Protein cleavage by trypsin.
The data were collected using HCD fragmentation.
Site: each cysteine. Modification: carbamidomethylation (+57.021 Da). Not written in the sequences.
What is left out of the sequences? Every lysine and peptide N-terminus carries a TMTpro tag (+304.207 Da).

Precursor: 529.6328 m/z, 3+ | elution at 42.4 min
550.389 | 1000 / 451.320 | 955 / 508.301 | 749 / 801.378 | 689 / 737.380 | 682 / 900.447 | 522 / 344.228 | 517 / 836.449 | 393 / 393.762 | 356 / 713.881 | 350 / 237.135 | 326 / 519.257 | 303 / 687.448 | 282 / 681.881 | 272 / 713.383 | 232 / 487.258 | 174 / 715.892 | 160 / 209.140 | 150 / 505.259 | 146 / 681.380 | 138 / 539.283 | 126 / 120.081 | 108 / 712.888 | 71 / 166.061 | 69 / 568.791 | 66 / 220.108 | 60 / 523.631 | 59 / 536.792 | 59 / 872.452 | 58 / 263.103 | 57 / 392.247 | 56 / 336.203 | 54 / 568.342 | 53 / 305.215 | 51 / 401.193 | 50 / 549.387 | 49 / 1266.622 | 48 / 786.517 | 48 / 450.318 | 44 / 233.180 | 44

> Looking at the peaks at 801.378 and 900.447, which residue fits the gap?
gap=99.069; residue=valine (V); residue mass=99.068

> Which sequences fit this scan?
SM[Oxidation]FDVHVK
Confidence: 0.99
Runners-up: -

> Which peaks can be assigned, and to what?
120.081 immonium F
209.140 internal VH-CO
237.135 internal VH
263.103 internal FD
305.215 intact tag
336.203 internal VHV
344.228 y3++
392.247 b1
393.762 y4++
451.320 y1
508.301 p-CH4SO+++
519.257 b6++
523.631 p-H2O+++
539.283 b2
550.389 y2
568.791 b7++
687.448 y3
737.380 b4-CH4SO
786.517 y4
801.378 b4
836.449 b5-CH4SO
872.452 a5
900.447 b5